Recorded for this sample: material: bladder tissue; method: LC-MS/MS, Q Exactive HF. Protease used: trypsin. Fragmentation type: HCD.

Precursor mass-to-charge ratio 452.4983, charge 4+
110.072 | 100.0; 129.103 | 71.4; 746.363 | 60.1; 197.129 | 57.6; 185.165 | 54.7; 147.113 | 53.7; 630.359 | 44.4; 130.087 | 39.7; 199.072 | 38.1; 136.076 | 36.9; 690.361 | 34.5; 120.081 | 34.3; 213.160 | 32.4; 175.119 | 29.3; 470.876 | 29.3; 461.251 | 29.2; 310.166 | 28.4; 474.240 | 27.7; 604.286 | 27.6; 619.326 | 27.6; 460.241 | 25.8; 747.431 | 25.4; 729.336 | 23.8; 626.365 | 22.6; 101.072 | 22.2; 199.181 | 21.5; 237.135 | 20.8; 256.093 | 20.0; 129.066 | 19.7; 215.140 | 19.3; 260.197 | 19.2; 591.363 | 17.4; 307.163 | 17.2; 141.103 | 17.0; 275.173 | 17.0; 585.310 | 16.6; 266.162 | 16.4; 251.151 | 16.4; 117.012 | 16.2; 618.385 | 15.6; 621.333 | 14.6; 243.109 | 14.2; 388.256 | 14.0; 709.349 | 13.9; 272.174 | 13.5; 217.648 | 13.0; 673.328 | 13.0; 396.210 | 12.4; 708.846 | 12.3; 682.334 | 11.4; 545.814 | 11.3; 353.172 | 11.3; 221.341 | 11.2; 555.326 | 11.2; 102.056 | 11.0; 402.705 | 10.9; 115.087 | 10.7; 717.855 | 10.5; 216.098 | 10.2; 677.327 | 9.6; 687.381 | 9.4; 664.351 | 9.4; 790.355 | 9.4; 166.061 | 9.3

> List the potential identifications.
1) HKITSADGHIESSALLK: 0.99

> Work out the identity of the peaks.
immonium H = 110.072, y1-H2O = 129.103, y1 = 147.113, y1-NH3 = 130.087, b9²⁺ = 474.240, y7 = 747.431, y2 = 260.197, y11²⁺ = 585.310, b2 = 266.162, y6 = 618.385, b6-NH3 = 621.333, b14-NH3²⁺ = 709.349, b13-H2O²⁺ = 673.328, b14-H2O²⁺ = 708.846, b13²⁺ = 682.334, immonium E = 102.056, b14²⁺ = 717.855, y13²⁺ = 664.351